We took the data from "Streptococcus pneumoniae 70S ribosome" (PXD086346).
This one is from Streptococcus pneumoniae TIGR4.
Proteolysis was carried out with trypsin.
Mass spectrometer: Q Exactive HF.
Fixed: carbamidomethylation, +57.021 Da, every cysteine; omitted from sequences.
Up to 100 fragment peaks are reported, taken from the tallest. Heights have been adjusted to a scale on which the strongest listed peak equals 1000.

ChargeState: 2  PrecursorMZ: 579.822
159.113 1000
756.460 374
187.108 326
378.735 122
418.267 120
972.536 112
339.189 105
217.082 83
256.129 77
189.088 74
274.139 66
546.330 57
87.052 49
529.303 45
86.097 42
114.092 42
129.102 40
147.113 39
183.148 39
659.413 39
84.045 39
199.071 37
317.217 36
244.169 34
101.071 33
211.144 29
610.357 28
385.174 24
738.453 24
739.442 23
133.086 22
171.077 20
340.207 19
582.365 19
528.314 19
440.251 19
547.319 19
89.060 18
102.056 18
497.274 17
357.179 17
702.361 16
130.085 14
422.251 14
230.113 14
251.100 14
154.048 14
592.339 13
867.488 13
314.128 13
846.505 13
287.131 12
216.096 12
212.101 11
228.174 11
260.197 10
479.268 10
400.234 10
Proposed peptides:
- SVSEPLQTGLK [confident]
PTMs: none | Explained intensity: 85% | Backbone bonds with an ion: 9 of 10 | Protein's organism: Streptococcus pneumoniae | Observed mass: 1157.629 Da
Interpreted peaks:
* 147.113 = y1
* 260.197 = y2
* 317.217 = y3
* 418.267 = y4
* 546.330 = y5
* 659.413 = y6
* 756.460 = y7
* 378.735 = y7^2
* 972.536 = y9
* 187.108 = b2
* 274.139 = b3
* 129.102 = y1-H2O
* 130.085 = y1-NH3
* 528.314 = y5-H2O
* 529.303 = y5-NH3
* 738.453 = y7-H2O
* 739.442 = y7-NH3
* 867.488 = y8-H2O
* 256.129 = b3-H2O
* 385.174 = b4-H2O
* 159.113 = a2
* 183.148 = int(PL-CO)
* 189.088 = int(SE-CO)
* 199.071 = int(SE-H2O)
* 211.144 = int(PL)
* 217.082 = int(SE)
* 230.113 = int(QT)
* 440.251 = int(PLQT)
* 497.274 = int(PLQTG)
* 610.357 = int(PLQTGL)
* 84.045 = E-H2O immonium
* 86.097 = L/I immonium
* 101.071 = Q immonium
* 102.056 = E immonium